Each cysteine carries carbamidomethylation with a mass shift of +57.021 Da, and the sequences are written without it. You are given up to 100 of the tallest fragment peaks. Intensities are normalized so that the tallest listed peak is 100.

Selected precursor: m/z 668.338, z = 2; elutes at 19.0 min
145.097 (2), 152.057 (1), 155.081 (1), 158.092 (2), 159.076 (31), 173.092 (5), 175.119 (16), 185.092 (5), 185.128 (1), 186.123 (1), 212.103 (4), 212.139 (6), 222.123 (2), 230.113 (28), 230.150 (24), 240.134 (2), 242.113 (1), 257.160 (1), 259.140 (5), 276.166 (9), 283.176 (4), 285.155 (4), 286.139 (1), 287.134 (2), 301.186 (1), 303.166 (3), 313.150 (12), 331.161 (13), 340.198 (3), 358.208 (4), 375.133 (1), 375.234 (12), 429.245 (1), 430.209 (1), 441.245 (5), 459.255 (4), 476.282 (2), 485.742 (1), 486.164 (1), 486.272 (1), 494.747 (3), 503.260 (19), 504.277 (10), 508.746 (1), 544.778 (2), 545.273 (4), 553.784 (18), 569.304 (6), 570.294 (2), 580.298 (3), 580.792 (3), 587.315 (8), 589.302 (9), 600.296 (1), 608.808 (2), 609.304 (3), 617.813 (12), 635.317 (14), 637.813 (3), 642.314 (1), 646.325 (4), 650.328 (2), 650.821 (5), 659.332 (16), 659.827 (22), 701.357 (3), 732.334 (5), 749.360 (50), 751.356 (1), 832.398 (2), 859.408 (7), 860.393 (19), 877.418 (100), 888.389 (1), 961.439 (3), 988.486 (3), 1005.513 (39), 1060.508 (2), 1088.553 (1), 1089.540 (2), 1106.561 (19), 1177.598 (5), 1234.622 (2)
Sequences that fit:
1) TGATKQNMEVTR (secure)
Modified residues: none; Monoisotopic mass: 1334.6612 Da; Observed mass: 1334.661 Da; Residues whose order the peaks leave open: none
Annotation: 175.119 (y1), 276.166 (y2), 375.234 (y3), 504.277 (y4), 635.317 (y5), 749.360 (y6), 877.418 (y7), 1005.513 (y8), 503.260 (y8++), 1106.561 (y9), 553.784 (y9++), 1177.598 (y10), 589.302 (y10++), 1234.622 (y11), 617.813 (y11++), 159.076 (b2), 230.113 (b3), 331.161 (b4), 459.255 (b5), 587.315 (b6), 701.357 (b7), 832.398 (b8), 961.439 (b9), 1060.508 (b10), 158.092 (y1-NH3), 259.140 (y2-NH3), 358.208 (y3-NH3), 732.334 (y6-NH3), 859.408 (y7-H2O), 860.393 (y7-NH3), 430.209 (y7-H2O++), 988.486 (y8-NH3), 494.747 (y8-NH3++), 1088.553 (y9-H2O), 1089.540 (y9-NH3), 544.778 (y9-H2O++), 545.273 (y9-NH3++), 580.298 (y10-H2O++), 580.792 (y10-NH3++), 608.808 (y11-H2O++), 609.304 (y11-NH3++), 212.103 (b3-H2O), 313.150 (b4-H2O), 441.245 (b5-H2O), 569.304 (b6-H2O), 285.155 (b6-H2O++), 303.166 (a4), 659.332 (p-H2O++), 659.827 (p-NH3++), 145.097 (internal AT-CO), 155.081 (internal AT-H2O), 173.092 (internal AT), 212.139 (internal TK-H2O), 230.150 (internal TK), 257.160 (internal KQ), 283.176 (internal ATK-H2O), 301.186 (internal ATK), 375.133 (internal NME), 429.245 (internal ATKQ)

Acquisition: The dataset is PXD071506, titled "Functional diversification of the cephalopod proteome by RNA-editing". The study's record names Homo sapiens and Doryteuthis pealeii. Proteins were subjected to digestion with trypsin. The instrument in this experiment was Orbitrap Exploris 480; ions were fragmented by HCD.